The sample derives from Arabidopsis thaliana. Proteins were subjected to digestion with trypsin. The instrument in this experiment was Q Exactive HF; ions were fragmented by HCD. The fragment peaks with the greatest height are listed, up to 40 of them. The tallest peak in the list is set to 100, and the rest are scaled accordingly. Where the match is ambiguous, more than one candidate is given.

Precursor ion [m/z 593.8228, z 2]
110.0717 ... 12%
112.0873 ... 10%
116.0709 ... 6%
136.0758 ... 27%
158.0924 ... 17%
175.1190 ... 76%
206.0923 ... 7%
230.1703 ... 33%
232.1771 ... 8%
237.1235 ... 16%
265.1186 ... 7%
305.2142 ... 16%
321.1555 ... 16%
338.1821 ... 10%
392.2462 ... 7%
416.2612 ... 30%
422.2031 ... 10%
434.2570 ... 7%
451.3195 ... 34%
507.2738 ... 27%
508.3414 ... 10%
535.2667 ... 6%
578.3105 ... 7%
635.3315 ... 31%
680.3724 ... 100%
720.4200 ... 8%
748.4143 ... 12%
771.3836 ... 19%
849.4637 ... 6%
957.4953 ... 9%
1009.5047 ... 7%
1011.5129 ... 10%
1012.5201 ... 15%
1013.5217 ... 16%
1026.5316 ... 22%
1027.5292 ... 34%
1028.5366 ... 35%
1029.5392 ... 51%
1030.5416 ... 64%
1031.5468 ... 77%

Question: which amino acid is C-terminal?
Arginine, i.e. R.

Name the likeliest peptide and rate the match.
#1 [+304.2071]-SDAGITYR	very strong

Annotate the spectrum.
680.3724,y6
175.1190,y1
635.3315,b4
136.0758,immonium Y
507.2738,b2
158.0924,y1-NH3
1013.5217,b7 13C
321.1555,y2-NH3
305.2142,whole tag
1012.5201,b7
748.4143,b5
112.0873,immonium R-NH3
338.1821,y2
422.2031,y3-NH3
720.4200,a5
392.2462,b1
578.3105,b3
849.4637,b6

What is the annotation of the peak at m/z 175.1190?
m/z: 175.1190 | Ion: y1 | Description: the last residue (R), charge 1+

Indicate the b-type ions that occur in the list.
b1, b2, b3, b4, b5, b6 and b7.

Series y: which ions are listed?
y1, y2 and y6.

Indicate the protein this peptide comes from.
1,4-alpha-glucan-branching enzyme 2-2, chloroplastic/amyloplastic (SBE2.2, Q9LZS3), residues 175 to 182 (other genes whose proteins hold it: 1).